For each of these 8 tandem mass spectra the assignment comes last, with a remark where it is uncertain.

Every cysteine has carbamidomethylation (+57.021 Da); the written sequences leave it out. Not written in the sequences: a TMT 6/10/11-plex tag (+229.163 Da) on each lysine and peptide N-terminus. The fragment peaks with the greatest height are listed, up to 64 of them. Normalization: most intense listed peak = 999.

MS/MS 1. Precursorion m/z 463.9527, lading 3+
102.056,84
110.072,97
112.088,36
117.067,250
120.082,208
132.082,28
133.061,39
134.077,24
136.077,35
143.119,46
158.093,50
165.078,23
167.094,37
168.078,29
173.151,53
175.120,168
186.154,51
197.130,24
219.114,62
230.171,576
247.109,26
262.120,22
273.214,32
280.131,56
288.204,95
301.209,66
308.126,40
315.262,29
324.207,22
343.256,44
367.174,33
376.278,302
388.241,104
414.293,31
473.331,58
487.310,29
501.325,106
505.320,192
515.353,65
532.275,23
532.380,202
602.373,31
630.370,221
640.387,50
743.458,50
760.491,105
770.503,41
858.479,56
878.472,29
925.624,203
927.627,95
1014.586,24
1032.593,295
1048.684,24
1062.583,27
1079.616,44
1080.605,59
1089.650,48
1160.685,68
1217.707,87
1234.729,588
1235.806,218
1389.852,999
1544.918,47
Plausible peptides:
1) ASIELDRK (confident, 99%)
Labelled peaks:
102.056,84 [imm(E)]
110.072,97 [?]
112.088,36 [imm(R-17)]
117.067,250 [?]
120.082,208 [?]
132.082,28 [?]
133.061,39 [?]
134.077,24 [?]
136.077,35 [?]
143.119,46 [?]
158.093,50 [?]
165.078,23 [?]
167.094,37 [?]
168.078,29 [?]
173.151,53 [?]
175.120,168 [?]
186.154,51 [?]
197.130,24 [?]
219.114,62 [?]
230.171,576 [intact tag]
247.109,26 [?]
262.120,22 [?]
273.214,32 [a1]
280.131,56 [?]
288.204,95 [?]
301.209,66 [b1]
308.126,40 [?]
315.262,29 [?]
324.207,22 [y3^2+]
343.256,44 [?]
367.174,33 [?]
376.278,302 [y1]
388.241,104 [b2]
414.293,31 [?]
473.331,58 [a3]
487.310,29 [?]
501.325,106 [b3]
505.320,192 [?]
515.353,65 [y2-17]
532.275,23 [?]
532.380,202 [y2]
602.373,31 [a4]
630.370,221 [b4]
640.387,50 [?]
743.458,50 [b5]
760.491,105 [y4]
770.503,41 [?]
858.479,56 [b6]
878.472,29 [?]
925.624,203 [?]
927.627,95 [?]
1014.586,24 [b7]
1032.593,295 [?]
1048.684,24 [?]
1062.583,27 [?]
1079.616,44 [?]
1080.605,59 [?]
1089.650,48 [y7]
1160.685,68 [?]
1217.707,87 [?]
1234.729,588 [?]
1235.806,218 [?]
1389.852,999 [p]
1544.918,47 [?]

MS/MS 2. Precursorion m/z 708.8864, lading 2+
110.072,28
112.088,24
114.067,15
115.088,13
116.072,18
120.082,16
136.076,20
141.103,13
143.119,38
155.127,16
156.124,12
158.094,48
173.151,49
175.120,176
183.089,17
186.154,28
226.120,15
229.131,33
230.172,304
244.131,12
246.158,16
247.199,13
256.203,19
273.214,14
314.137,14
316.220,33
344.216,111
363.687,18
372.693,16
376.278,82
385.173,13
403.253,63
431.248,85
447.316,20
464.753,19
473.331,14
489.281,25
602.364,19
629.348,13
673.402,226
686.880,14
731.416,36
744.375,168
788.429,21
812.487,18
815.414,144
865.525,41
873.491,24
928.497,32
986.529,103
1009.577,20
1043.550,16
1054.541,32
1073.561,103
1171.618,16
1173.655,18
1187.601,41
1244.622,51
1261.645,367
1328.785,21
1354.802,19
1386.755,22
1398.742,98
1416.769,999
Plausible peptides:
1) NSPTDAIGSVAR (confident, 99%)
Labelled peaks:
110.072,28 [?]
112.088,24 [imm(R-17)]
114.067,15 [?]
115.088,13 [?]
116.072,18 [?]
120.082,16 [?]
136.076,20 [?]
141.103,13 [?]
143.119,38 [?]
155.127,16 [?]
156.124,12 [?]
158.094,48 [y1-17]
173.151,49 [?]
175.120,176 [y1]
183.089,17 [?]
186.154,28 [?]
226.120,15 [internal-GSV-18]
229.131,33 [y2-17]
230.172,304 [intact tag]
244.131,12 [internal-GSV]
246.158,16 [y2]
247.199,13 [?]
256.203,19 [?]
273.214,14 [?]
314.137,14 [internal-PTD]
316.220,33 [a1]
344.216,111 [b1]
363.687,18 [?]
372.693,16 [?]
376.278,82 [?]
385.173,13 [internal-PTDA]
403.253,63 [a2]
431.248,85 [b2]
447.316,20 [?]
464.753,19 [?]
473.331,14 [?]
489.281,25 [y5]
602.364,19 [y6]
629.348,13 [b4]
673.402,226 [y7]
686.880,14 [?]
731.416,36 [?]
744.375,168 [b5]
788.429,21 [y8]
812.487,18 [?]
815.414,144 [b6]
865.525,41 [?]
873.491,24 [?]
928.497,32 [b7]
986.529,103 [y10]
1009.577,20 [?]
1043.550,16 [?]
1054.541,32 [b9-18]
1073.561,103 [y11]
1171.618,16 [b10]
1173.655,18 [?]
1187.601,41 [?]
1244.622,51 [?]
1261.645,367 [?]
1328.785,21 [?]
1354.802,19 [?]
1386.755,22 [?]
1398.742,98 [?]
1416.769,999 [p]

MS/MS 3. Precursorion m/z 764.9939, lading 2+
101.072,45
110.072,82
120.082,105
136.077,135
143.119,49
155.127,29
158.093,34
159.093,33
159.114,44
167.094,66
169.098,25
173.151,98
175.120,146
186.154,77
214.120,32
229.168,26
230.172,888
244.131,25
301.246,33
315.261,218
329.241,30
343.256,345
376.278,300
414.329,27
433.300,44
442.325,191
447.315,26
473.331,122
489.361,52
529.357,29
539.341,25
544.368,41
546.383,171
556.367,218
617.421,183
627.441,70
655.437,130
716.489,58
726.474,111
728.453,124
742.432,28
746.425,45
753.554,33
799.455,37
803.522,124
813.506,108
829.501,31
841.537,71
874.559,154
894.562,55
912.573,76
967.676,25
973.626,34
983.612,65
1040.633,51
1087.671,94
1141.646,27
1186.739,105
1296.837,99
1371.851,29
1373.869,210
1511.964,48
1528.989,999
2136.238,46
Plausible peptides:
1) IVNVASVAGLK (confident, 99%)
Labelled peaks:
101.072,45 [?]
110.072,82 [?]
120.082,105 [?]
136.077,135 [?]
143.119,49 [?]
155.127,29 [?]
158.093,34 [?]
159.093,33 [?]
159.114,44 [?]
167.094,66 [?]
169.098,25 [?]
173.151,98 [?]
175.120,146 [?]
186.154,77 [?]
214.120,32 [internal-VN]
229.168,26 [?]
230.172,888 [intact tag]
244.131,25 [?]
301.246,33 [?]
315.261,218 [a1]
329.241,30 [?]
343.256,345 [b1]
376.278,300 [y1]
414.329,27 [a2]
433.300,44 [?]
442.325,191 [b2]
447.315,26 [?]
473.331,122 [?]
489.361,52 [y2]
529.357,29 [y3-17]
539.341,25 [b3-17]
544.368,41 [?]
546.383,171 [y3]
556.367,218 [b3]
617.421,183 [y4]
627.441,70 [a4]
655.437,130 [b4]
716.489,58 [y5]
726.474,111 [b5]
728.453,124 [?]
742.432,28 [?]
746.425,45 [?]
753.554,33 [?]
799.455,37 [?]
803.522,124 [y6]
813.506,108 [b6]
829.501,31 [?]
841.537,71 [?]
874.559,154 [y7]
894.562,55 [b7-18]
912.573,76 [b7]
967.676,25 [?]
973.626,34 [y8]
983.612,65 [b8]
1040.633,51 [b9]
1087.671,94 [y9]
1141.646,27 [?]
1186.739,105 [y10]
1296.837,99 [?]
1371.851,29 [?]
1373.869,210 [?]
1511.964,48 [?]
1528.989,999 [p]
2136.238,46 [?]

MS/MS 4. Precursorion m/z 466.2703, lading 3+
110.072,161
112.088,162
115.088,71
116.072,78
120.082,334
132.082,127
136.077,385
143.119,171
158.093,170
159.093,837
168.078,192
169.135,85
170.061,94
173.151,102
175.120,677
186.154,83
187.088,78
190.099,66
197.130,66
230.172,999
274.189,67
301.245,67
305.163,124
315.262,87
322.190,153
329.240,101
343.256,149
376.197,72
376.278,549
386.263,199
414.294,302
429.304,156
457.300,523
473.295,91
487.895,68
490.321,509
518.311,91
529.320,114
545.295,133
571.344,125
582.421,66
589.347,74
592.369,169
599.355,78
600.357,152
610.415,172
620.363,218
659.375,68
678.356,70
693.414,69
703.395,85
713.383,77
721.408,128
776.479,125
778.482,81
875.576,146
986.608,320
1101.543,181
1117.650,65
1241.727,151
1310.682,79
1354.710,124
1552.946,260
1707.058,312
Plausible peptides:
1) VGAYTWNK (confident, 99%)
Labelled peaks:
110.072,161 [?]
112.088,162 [?]
115.088,71 [?]
116.072,78 [?]
120.082,334 [?]
132.082,127 [?]
136.077,385 [imm(Y)]
143.119,171 [?]
158.093,170 [?]
159.093,837 [imm(W)]
168.078,192 [?]
169.135,85 [?]
170.061,94 [?]
173.151,102 [?]
175.120,677 [?]
186.154,83 [?]
187.088,78 [?]
190.099,66 [?]
197.130,66 [?]
230.172,999 [intact tag]
274.189,67 [?]
301.245,67 [a1]
305.163,124 [?]
315.262,87 [?]
322.190,153 [?]
329.240,101 [b1]
343.256,149 [?]
376.197,72 [?]
376.278,549 [y1]
386.263,199 [b2]
414.294,302 [?]
429.304,156 [a3]
457.300,523 [b3]
473.295,91 [y2-17]
487.895,68 [?]
490.321,509 [y2]
518.311,91 [?]
529.320,114 [?]
545.295,133 [?]
571.344,125 [?]
582.421,66 [?]
589.347,74 [?]
592.369,169 [a4]
599.355,78 [?]
600.357,152 [?]
610.415,172 [?]
620.363,218 [b4]
659.375,68 [y3-17]
678.356,70 [?]
693.414,69 [a5]
703.395,85 [b5-18]
713.383,77 [?]
721.408,128 [b5]
776.479,125 [?]
778.482,81 [?]
875.576,146 [?]
986.608,320 [?]
1101.543,181 [?]
1117.650,65 [?]
1241.727,151 [?]
1310.682,79 [?]
1354.710,124 [?]
1552.946,260 [?]
1707.058,312 [?]

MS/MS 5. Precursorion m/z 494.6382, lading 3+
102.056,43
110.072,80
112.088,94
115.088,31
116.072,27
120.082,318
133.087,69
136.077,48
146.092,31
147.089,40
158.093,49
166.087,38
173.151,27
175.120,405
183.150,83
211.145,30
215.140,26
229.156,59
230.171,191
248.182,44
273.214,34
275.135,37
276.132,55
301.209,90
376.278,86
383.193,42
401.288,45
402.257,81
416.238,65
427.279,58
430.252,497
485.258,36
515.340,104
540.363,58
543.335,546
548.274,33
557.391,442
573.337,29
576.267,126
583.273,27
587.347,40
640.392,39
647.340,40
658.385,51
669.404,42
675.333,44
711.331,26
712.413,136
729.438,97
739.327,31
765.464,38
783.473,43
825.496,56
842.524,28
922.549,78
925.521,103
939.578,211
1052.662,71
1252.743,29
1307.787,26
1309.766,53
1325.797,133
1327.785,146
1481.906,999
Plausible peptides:
1) AEIPLGDILRR (confident, 99%)
Labelled peaks:
102.056,43 [imm(E)]
110.072,80 [?]
112.088,94 [imm(R-17)]
115.088,31 [?]
116.072,27 [?]
120.082,318 [?]
133.087,69 [?]
136.077,48 [?]
146.092,31 [?]
147.089,40 [?]
158.093,49 [y1-17]
166.087,38 [?]
173.151,27 [?]
175.120,405 [y1]
183.150,83 [internal-IP-28]
211.145,30 [internal-IP]
215.140,26 [?]
229.156,59 [?]
230.171,191 [intact tag]
248.182,44 [?]
273.214,34 [a1]
275.135,37 [?]
276.132,55 [?]
301.209,90 [b1]
376.278,86 [?]
383.193,42 [internal-PLGD]
401.288,45 [?]
402.257,81 [a2]
416.238,65 [?]
427.279,58 [y3-17]
430.252,497 [b2]
485.258,36 [?]
515.340,104 [a3]
540.363,58 [y4-17]
543.335,546 [b3]
548.274,33 [?]
557.391,442 [y4]
573.337,29 [?]
576.267,126 [?]
583.273,27 [?]
587.347,40 [?]
640.392,39 [b4]
647.340,40 [?]
658.385,51 [?]
669.404,42 [?]
675.333,44 [?]
711.331,26 [?]
712.413,136 [y6-17]
729.438,97 [y6]
739.327,31 [?]
765.464,38 [?]
783.473,43 [?]
825.496,56 [y7-17]
842.524,28 [y7]
922.549,78 [y8-17]
925.521,103 [b7]
939.578,211 [y8]
1052.662,71 [y9]
1252.743,29 [?]
1307.787,26 [b10]
1309.766,53 [?]
1325.797,133 [?]
1327.785,146 [?]
1481.906,999 [p]

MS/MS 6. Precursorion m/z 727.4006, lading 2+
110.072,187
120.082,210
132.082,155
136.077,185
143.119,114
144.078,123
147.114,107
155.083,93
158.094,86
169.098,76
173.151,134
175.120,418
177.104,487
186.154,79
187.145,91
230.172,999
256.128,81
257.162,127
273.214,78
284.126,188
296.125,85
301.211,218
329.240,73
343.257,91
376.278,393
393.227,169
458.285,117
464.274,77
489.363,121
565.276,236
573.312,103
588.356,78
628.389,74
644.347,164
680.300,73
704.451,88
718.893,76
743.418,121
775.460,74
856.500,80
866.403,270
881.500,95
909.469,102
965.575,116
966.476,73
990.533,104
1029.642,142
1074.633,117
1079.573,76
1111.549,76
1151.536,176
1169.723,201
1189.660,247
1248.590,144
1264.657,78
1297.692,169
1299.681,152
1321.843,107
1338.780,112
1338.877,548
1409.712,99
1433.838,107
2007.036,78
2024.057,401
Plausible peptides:
1) IDDVLNVSGHR (possible, 45%)
2) IDDVINVSGHR (possible, 45%)
The I/L forms fit the peaks equally well.
Labelled peaks for the first candidate:
110.072,187 [imm(H)]
120.082,210 [?]
132.082,155 [?]
136.077,185 [?]
143.119,114 [?]
144.078,123 [?]
147.114,107 [?]
155.083,93 [?]
158.094,86 [y1-17]
169.098,76 [?]
173.151,134 [?]
175.120,418 [y1]
177.104,487 [?]
186.154,79 [?]
187.145,91 [?]
230.172,999 [intact tag]
256.128,81 [?]
257.162,127 [?]
273.214,78 [?]
284.126,188 [?]
296.125,85 [?]
301.211,218 [?]
329.240,73 [?]
343.257,91 [b1]
376.278,393 [?]
393.227,169 [?]
458.285,117 [b2]
464.274,77 [?]
489.363,121 [?]
565.276,236 [?]
573.312,103 [b3]
588.356,78 [?]
628.389,74 [?]
644.347,164 [?]
680.300,73 [?]
704.451,88 [?]
718.893,76 [p-17^2+]
743.418,121 [?]
775.460,74 [?]
856.500,80 [?]
866.403,270 [?]
881.500,95 [y8]
909.469,102 [?]
965.575,116 [?]
966.476,73 [?]
990.533,104 [?]
1029.642,142 [?]
1074.633,117 [?]
1079.573,76 [?]
1111.549,76 [y10]
1151.536,176 [?]
1169.723,201 [?]
1189.660,247 [?]
1248.590,144 [?]
1264.657,78 [?]
1297.692,169 [?]
1299.681,152 [?]
1321.843,107 [?]
1338.780,112 [?]
1338.877,548 [?]
1409.712,99 [?]
1433.838,107 [?]
2007.036,78 [?]
2024.057,401 [?]

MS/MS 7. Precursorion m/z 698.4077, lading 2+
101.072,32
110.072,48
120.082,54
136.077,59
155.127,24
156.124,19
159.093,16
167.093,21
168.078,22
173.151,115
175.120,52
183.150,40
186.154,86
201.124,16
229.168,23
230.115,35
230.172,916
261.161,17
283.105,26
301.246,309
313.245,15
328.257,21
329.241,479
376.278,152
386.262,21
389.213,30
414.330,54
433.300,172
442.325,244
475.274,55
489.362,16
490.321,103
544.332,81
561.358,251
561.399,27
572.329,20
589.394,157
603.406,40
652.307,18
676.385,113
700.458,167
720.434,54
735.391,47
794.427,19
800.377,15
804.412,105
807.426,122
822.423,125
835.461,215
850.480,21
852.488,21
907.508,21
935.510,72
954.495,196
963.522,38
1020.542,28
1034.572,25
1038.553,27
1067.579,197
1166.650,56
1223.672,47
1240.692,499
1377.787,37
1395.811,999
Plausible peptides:
1) VIFMDQGK (confident, 99%)
Labelled peaks:
101.072,32 [imm(Q)]
110.072,48 [?]
120.082,54 [imm(F)]
136.077,59 [?]
155.127,24 [?]
156.124,19 [?]
159.093,16 [?]
167.093,21 [?]
168.078,22 [?]
173.151,115 [?]
175.120,52 [?]
183.150,40 [?]
186.154,86 [?]
201.124,16 [?]
229.168,23 [?]
230.115,35 [?]
230.172,916 [intact tag]
261.161,17 [internal-IF]
283.105,26 [?]
301.246,309 [a1]
313.245,15 [?]
328.257,21 [?]
329.241,479 [b1]
376.278,152 [y1]
386.262,21 [?]
389.213,30 [?]
414.330,54 [a2]
433.300,172 [y2]
442.325,244 [b2]
475.274,55 [?]
489.362,16 [?]
490.321,103 [?]
544.332,81 [y3-17]
561.358,251 [y3]
561.399,27 [a3]
572.329,20 [?]
589.394,157 [b3]
603.406,40 [?]
652.307,18 [?]
676.385,113 [y4]
700.458,167 [?]
720.434,54 [b4]
735.391,47 [?]
794.427,19 [?]
800.377,15 [?]
804.412,105 [?]
807.426,122 [y5]
822.423,125 [?]
835.461,215 [b5]
850.480,21 [?]
852.488,21 [?]
907.508,21 [?]
935.510,72 [?]
954.495,196 [y6]
963.522,38 [b6]
1020.542,28 [b7]
1034.572,25 [?]
1038.553,27 [?]
1067.579,197 [y7]
1166.650,56 [?]
1223.672,47 [?]
1240.692,499 [?]
1377.787,37 [?]
1395.811,999 [p]

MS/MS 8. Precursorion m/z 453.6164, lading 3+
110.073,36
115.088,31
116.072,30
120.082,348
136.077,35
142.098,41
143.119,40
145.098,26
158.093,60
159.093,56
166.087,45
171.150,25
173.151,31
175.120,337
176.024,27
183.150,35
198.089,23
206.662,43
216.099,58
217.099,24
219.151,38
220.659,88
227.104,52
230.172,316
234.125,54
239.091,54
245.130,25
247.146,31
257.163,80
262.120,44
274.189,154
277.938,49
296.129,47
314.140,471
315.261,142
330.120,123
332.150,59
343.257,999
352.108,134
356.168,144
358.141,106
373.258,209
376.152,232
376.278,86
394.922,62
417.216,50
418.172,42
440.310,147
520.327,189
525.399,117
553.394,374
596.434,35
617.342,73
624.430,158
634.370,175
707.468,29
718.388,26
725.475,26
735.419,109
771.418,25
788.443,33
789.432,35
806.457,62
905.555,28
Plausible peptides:
1) LPIATNFVVR (confident, 99%)
Labelled peaks:
110.073,36 [?]
115.088,31 [?]
116.072,30 [?]
120.082,348 [imm(F)]
136.077,35 [?]
142.098,41 [?]
143.119,40 [?]
145.098,26 [?]
158.093,60 [y1-17]
159.093,56 [?]
166.087,45 [?]
171.150,25 [?]
173.151,31 [?]
175.120,337 [y1]
176.024,27 [?]
183.150,35 [?]
198.089,23 [internal-TN-18]
206.662,43 [?]
216.099,58 [internal-TN]
217.099,24 [?]
219.151,38 [internal-FV-28]
220.659,88 [?]
227.104,52 [?]
230.172,316 [intact tag]
234.125,54 [internal-NF-28]
239.091,54 [?]
245.130,25 [?]
247.146,31 [internal-FV]
257.163,80 [y2-17]
262.120,44 [internal-NF]
274.189,154 [y2]
277.938,49 [?]
296.129,47 [?]
314.140,471 [?]
315.261,142 [a1]
330.120,123 [?]
332.150,59 [?]
343.257,999 [b1]
352.108,134 [?]
356.168,144 [?]
358.141,106 [?]
373.258,209 [y3]
376.152,232 [?]
376.278,86 [?]
394.922,62 [?]
417.216,50 [?]
418.172,42 [?]
440.310,147 [b2]
520.327,189 [y4]
525.399,117 [a3]
553.394,374 [b3]
596.434,35 [a4]
617.342,73 [y5-17]
624.430,158 [b4]
634.370,175 [y5]
707.468,29 [b5-18]
718.388,26 [y6-17]
725.475,26 [b5]
735.419,109 [y6]
771.418,25 [?]
788.443,33 [y7-18]
789.432,35 [y7-17]
806.457,62 [y7]
905.555,28 [?]

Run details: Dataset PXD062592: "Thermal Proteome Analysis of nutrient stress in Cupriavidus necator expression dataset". Organism of origin: Cupriavidus necator H16. The enzyme used for digestion was trypsin. Tandem mass spectra were obtained on Q Exactive. Note that fragments of known charge are reported as if singly charged.